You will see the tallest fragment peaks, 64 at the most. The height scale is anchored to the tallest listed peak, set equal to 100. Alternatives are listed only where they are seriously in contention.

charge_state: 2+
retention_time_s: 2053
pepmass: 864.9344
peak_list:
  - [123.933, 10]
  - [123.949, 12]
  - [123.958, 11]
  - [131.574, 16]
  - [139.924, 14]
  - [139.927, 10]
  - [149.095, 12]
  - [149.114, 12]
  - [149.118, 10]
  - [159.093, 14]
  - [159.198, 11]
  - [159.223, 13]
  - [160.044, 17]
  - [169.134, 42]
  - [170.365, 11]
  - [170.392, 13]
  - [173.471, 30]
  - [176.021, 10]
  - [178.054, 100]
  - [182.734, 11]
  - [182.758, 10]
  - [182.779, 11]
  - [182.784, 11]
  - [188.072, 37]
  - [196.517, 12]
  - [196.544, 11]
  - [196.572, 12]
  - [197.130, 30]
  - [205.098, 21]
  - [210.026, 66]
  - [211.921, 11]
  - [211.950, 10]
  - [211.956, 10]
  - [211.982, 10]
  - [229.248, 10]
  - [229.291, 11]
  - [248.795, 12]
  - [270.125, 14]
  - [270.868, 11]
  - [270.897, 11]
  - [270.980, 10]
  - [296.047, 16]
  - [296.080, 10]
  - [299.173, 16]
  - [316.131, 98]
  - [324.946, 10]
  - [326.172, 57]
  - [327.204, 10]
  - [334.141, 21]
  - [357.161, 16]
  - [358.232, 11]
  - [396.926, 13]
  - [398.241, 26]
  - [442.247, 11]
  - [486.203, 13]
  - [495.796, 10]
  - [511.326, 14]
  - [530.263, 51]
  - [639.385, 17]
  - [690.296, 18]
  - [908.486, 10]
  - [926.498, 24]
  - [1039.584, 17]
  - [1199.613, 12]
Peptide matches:
- VLNALQTGELC[Carbamidomethyl]PVEW | secure
Mass error: -0.6 ppm
Intensity explained: 37%
Backbone bonds with an ion: 9 of 14
Peptide ends: one end was not made by the enzyme
Labelled peaks:
y1 205.098
y2 334.141
y4 530.263
y5 690.296
b3 327.204
b4 398.241
b5 511.326
b6 639.385
b9 926.498
b10 1039.584
b11 1199.613
y2-H2O 316.131
b9-H2O 908.486
internal-LNA 299.173
internal-PVE 326.172
internal-C[Carbamidomethyl]PV 357.161
internal-C[Carbamidomethyl]PVE 486.203
imm. W 159.093

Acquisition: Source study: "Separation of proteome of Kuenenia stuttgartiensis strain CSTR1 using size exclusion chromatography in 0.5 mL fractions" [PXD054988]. The sample was obtained from Candidatus Kuenenia stuttgartensis. Recorded for this sample: run type: fraction series; strain: CSTR1; material: cell extract; extract: size exclusion fraction F18 (0.5 mL); fraction: F18. Enzyme: trypsin. Peptides were fragmented with HCD and the spectra were recorded on Orbitrap Fusion.